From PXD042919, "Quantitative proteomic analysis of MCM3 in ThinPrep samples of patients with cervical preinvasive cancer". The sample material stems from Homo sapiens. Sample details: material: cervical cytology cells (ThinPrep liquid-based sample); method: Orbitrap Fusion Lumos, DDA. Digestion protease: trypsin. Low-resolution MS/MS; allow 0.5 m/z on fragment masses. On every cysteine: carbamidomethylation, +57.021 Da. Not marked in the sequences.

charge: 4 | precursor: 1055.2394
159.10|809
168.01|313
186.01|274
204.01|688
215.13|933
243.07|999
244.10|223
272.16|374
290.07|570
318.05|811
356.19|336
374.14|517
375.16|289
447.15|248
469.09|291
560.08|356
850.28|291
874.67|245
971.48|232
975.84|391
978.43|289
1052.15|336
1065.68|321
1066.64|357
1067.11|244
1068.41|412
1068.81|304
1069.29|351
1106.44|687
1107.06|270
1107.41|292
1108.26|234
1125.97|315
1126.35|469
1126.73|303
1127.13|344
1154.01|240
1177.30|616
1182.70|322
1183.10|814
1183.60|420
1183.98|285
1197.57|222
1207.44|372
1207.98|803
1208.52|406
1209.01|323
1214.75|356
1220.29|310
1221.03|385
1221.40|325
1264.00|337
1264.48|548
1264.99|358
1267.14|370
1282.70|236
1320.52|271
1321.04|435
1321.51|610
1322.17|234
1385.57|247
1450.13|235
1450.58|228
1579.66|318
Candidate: EIMWINDCEEEELLYDWSDKNTNIAQKQEAFSIR [0.99]
Precursor mass error: -1.7 ppm; Precursor neutral mass: 4216.928 Da
Fragment annotation:
m/z 159.10: W immonium
m/z 215.13: a2+
m/z 243.07: b2+
m/z 374.14: b3+
m/z 560.08: b4+
m/z 850.28: y7+
m/z 874.67: y15++
m/z 975.84: y17++
m/z 978.43: y8+
m/z 1068.41: y18++
m/z 1106.44: y9+
m/z 1125.97: y19++
m/z 1177.30: y10+
m/z 1182.70: y29+++
m/z 1207.98: y20++
m/z 1220.29: y30+++
m/z 1264.48: y21++
m/z 1321.04: y22++
m/z 1385.57: y23++
m/z 1450.13: y24++